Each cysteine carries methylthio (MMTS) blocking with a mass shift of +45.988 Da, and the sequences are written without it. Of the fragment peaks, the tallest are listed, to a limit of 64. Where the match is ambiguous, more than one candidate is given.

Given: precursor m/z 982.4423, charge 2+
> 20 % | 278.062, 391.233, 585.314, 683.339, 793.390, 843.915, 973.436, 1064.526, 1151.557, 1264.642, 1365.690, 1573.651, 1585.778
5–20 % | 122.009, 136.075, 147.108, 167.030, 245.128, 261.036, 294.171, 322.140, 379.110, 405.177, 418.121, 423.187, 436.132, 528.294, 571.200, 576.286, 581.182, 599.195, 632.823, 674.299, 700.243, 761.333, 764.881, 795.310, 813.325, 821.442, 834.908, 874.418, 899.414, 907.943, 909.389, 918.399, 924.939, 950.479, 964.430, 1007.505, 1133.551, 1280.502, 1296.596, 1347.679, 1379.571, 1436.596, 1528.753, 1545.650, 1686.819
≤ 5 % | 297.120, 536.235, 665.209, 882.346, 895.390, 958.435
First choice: CQTGYTLSGGEHVGHPFK [0.99]
Modified residues: only the fixed ones
Theoretical neutral mass: 1962.8717 Da
Precursor error: -0.8 ppm
Intensity explained: 87%
Backbone bonds with an ion: 16 of 17
Precursor neutral mass: 1962.870 Da
Order not shown by the fragments: P16-F17
Peak assignments:
ion	m/z
a1	122.009
immonium Y	136.075
PF internal	245.128
b2-NH3	261.036
b2	278.062
TGY internal	322.140
b3	379.110
y3	391.233
b4-H2O	418.121
TGYT internal	423.187
b4	436.132
y4	528.294
a5	571.200
y11++	576.286
b5-H2O	581.182
y5	585.314
b5	599.195
y12++	632.823
b6	700.243
y14++	764.881
y15++	793.390
b7-H2O	795.310
b7	813.325
y7	821.442
y16-H2O++	834.908
y16++	843.915
b8-H2O	882.346
y17++	907.943
b17++	909.389
y8	950.479
parent-H2O++	973.436
y9	1007.505
y10	1064.526
y11-H2O	1133.551
y11	1151.557
y12	1264.642
b12	1280.502
y13-H2O	1347.679
y13	1365.690
b13	1379.571
b14	1436.596
y14	1528.753
a15	1545.650
b15	1573.651
y15	1585.778
y16	1686.819

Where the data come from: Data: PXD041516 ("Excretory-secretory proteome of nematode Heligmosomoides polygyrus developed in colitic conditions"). Sample species: Heligmosomoides polygyrus bakeri. Recorded for this sample: material: excretory-secretory products; time: L4 stage (6 days post infection). Proteins were cut into peptides with trypsin. The mass spectrometer was LTQ Orbitrap Elite.